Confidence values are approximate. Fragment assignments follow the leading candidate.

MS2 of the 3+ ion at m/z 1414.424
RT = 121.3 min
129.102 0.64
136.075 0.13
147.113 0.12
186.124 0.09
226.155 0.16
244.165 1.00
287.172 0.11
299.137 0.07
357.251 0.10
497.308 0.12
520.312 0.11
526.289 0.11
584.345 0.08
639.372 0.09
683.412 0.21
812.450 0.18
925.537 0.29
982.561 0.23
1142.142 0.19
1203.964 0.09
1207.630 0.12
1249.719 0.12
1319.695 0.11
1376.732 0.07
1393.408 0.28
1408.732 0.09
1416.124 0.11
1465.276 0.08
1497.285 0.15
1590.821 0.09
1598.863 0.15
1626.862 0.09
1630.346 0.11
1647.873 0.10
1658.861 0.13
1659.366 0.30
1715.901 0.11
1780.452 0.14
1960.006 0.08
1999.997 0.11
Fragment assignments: 147.113 (y1+), 244.165 (y2+), 357.251 (y3+), 520.312 (y4+), 1142.142 (y20++), 1630.346 (y29++), 1658.861 (y30++), 287.172 (b3+), 497.308 (b5+), 584.345 (b6+), 683.412 (b7+), 812.450 (b8+), 925.537 (b9+), 982.561 (b10+), 1249.719 (b13+), 1497.285 (b28++), 129.102 (y1-H2O+), 226.155 (y2-H2O+), 1626.862 (y30-CH4SO++), 1408.732 (p-NH3+++), 186.124 (GK internal), 526.289 (PLSVE internal), 639.372 (PLSVEL internal), 136.075 (Y immonium), 1659.366 (y30++ M+1)
Best candidate: TGKPLSVELGPGIM[Oxidation]GNIYDGIQRPLQEIGELTQSIYIPK [good]
Share of listed intensity explained: 74%; Bonds covered: 14 of 38; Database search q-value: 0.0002; Neutral mass: 4240.250 Da; Order taken from the database: T1-K3, P4-L5, P11-I13, M14-D19, G20-I28, G29-I35

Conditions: Proteolysis was carried out with trypsin. Tandem mass spectra were obtained on Q Exactive HF.